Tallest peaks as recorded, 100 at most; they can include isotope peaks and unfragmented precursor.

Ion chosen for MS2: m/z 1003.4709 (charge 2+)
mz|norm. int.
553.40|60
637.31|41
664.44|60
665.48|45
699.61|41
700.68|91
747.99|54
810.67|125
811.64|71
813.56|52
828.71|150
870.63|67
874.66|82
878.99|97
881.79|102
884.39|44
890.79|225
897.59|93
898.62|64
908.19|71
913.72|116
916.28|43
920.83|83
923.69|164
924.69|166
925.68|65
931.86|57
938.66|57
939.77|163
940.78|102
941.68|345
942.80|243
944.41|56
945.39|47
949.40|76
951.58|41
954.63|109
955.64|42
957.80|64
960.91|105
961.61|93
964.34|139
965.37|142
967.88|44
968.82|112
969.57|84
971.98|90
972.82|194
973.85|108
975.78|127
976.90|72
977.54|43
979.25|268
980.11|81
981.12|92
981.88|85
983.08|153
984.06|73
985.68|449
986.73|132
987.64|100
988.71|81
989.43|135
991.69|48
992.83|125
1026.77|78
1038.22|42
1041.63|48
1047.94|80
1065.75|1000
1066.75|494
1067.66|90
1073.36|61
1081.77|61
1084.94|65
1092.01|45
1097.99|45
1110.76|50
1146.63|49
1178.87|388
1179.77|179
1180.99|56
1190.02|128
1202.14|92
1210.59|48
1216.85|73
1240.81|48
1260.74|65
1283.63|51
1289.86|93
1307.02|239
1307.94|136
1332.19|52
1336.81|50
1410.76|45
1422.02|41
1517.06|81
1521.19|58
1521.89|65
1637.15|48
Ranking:
1. PASDDTIQLPASTSADSSSR: highly likely, 90%
Modified residues: none
Calculated monoisotopic mass: 2004.9236 Da
Mass error: +1.8 ppm
Cleavages seen: 5 of 19
Measured neutral mass: 2004.927 Da
Peak assignments: [(700.68, "b7"), (810.67, "y8 or b8-H2O"), (828.71, "b8"), (897.59, "y9"), (898.62, "y9 iso1"), (913.72, "a9"), (923.69, "b9-H2O"), (924.69, "b9-NH3"), (925.68, "b9-NH3 iso1"), (941.68, "b9"), (942.80, "b9 iso1"), (951.58, "y10-NH3"), (968.82, "y10"), (1065.75, "y11"), (1066.75, "y11 iso1"), (1178.87, "y12"), (1289.86, "y13-NH3"), (1307.02, "y13"), (1307.94, "y13 iso1")]

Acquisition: Derived from Selaginella moellendorffii. Sample conditions: run type: fraction series; material: green tissue; extract: native protein extract, size exclusion chromatography; fraction: SEC fraction 23. Enzyme: trypsin. Data were collected on Orbitrap Fusion Lumos. Fragment m/z values are accurate only to about 0.5.